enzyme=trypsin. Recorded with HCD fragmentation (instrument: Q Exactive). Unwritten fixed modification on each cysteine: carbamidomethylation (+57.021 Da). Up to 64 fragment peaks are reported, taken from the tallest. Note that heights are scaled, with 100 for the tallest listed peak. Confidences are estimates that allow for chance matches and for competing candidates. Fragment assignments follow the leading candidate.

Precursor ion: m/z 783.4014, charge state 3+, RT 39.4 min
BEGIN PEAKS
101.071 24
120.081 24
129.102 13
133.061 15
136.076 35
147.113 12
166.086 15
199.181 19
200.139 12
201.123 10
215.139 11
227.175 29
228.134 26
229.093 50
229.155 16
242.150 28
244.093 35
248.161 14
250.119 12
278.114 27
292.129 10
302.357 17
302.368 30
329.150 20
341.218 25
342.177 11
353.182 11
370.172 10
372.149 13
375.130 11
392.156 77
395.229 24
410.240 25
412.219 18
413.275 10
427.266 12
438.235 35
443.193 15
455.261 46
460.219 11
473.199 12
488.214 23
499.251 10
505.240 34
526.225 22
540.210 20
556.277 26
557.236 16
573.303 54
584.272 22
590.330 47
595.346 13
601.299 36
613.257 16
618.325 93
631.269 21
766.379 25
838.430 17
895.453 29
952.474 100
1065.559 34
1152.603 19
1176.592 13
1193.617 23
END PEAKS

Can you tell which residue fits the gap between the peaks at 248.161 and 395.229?
The separation is 147.068, consistent with phenylalanine (F) at residue mass 147.068.

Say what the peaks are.
imm(Q) 101.071 | imm(F) 120.081 | y1-H2O 129.102 | y1 147.113 | internal LGG 228.134 | internal GGGG 229.093 | b2 244.093 | y2 248.161 | internal VQI 341.218 | b3 372.149 | y3 395.229 | internal PSVQ 412.219 | b4 473.199 | b5-H2O 526.225 | y5 595.346 | b6-H2O 613.257 | b6 631.269 | y8 838.430 | y9 895.453 | y10 952.474 | y11 1065.559 | y12-NH3 1176.592 | y12 1193.617

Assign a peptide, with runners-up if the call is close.
DQQTASPSVQIQLGGGGESLFTK [high]

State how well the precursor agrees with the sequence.
Theoretical m/z 783.3958; mass error +7.1 ppm.

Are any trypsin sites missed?
None were missed.

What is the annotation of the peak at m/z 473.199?
That peak, m/z 473.199, is b4: the first 4 residues (DQQT), charge 1+.

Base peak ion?
The ion at m/z 952.474 is y10, corresponding to the last 10 residues (GGGGESLFTK), charge 1+.